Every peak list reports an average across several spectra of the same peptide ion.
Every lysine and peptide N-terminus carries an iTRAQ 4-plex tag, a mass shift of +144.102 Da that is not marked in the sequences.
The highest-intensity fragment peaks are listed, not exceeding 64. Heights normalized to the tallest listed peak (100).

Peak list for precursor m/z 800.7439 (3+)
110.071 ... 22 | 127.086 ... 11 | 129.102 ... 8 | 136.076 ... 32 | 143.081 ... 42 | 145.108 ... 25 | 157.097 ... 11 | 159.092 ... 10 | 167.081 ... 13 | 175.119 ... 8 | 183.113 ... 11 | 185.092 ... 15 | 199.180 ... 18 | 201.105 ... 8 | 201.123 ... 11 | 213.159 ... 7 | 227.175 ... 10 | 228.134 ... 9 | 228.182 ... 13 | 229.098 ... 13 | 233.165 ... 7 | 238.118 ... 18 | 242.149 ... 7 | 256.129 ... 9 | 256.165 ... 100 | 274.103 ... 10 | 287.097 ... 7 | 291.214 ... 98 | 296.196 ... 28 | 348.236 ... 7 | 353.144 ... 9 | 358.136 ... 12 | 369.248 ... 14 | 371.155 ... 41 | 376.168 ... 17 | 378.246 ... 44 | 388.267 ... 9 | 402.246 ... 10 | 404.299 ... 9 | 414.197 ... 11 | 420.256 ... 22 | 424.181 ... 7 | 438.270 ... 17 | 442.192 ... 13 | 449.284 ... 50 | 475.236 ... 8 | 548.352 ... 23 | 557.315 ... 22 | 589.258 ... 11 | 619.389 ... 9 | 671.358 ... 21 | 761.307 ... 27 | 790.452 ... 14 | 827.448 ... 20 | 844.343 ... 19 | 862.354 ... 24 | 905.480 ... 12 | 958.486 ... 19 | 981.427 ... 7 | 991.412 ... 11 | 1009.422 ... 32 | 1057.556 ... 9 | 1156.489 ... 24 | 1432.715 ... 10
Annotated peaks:
y1	291.214
y2	378.246
y3	449.284
y4	548.352
y5	619.389
y7	790.452
y8	905.480
b4	589.258
b6	761.307
b7	862.354
b8	1009.422
b9	1156.489
b7-H2O	844.343
b8-H2O	991.412
a8	981.427
AVA internal	242.149
GDT internal	274.103
DGN internal	287.097
DGNA internal	358.136
tag ion	145.108
Leading candidate: EGEEGDTFFILIDGNAVASK (0.99)
Modified residues: only the fixed ones
Elemental formula: C101[13C]6H166N24[15N]2O36
Intensity explained: 39%
Order taken from the database: E1-E4, G5-D6, G14-N15

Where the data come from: Source organism: Plasmodium falciparum. Ions fragmented via HCD.